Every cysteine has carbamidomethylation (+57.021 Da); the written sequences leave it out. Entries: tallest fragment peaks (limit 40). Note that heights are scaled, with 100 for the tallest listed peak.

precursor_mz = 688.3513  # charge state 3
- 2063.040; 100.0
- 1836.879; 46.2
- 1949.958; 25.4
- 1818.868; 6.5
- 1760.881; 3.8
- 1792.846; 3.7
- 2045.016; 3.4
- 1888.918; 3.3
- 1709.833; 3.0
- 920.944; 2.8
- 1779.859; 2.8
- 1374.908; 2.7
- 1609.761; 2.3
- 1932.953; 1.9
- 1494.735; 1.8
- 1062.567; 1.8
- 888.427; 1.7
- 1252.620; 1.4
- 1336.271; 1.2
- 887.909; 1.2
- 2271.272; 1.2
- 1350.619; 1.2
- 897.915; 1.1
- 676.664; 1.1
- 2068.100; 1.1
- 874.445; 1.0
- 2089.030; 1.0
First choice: no peptide assigned
Neutral mass: 2062.032 Da

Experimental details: The origin of the sample is Mus musculus. Recorded for this sample: material: sperm from caudal epididymis; time: 8 weeks old; multiplexed genotypes: Tmem232 knockout and wild type. Digestion: trypsin. Recorded on timsTOF Pro. Where isotope peaks gave a fragment's charge, it was converted to its singly charged m/z.